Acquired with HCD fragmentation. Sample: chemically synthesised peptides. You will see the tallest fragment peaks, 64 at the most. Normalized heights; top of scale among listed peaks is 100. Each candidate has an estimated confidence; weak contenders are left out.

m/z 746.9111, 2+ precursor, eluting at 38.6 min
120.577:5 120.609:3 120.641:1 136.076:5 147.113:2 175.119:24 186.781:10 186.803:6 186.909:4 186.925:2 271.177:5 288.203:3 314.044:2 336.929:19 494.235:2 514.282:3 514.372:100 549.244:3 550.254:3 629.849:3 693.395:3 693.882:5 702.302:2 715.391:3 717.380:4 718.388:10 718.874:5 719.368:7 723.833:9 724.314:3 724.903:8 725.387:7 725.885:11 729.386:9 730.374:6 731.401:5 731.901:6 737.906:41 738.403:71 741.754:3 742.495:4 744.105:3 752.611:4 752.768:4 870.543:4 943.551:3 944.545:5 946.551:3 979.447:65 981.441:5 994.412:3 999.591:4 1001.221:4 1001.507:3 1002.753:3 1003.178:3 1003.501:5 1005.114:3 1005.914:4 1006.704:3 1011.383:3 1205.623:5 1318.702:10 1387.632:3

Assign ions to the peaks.
175.12 (y1), 288.20 (y2), 514.37 (y4), 742.50 (y6), 870.54 (y7), 999.59 (y8), 494.24 (b4), 979.45 (b8), 1205.62 (b10), 1318.70 (b11), 271.18 (y2-17), 737.91 (p-18^2), 738.40 (p-17^2), 136.08 (immonium Y)

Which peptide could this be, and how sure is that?
1) YSSREQLDLLLR (confidence 0.98)

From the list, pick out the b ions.
b4, b8, b10 and b11.

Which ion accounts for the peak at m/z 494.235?
At m/z 494.235: b4, corresponding to the first 4 residues (YSSR), charge 1+.

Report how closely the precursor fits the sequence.
The deviation from the calculated m/z of 746.9095 is +2.1 ppm.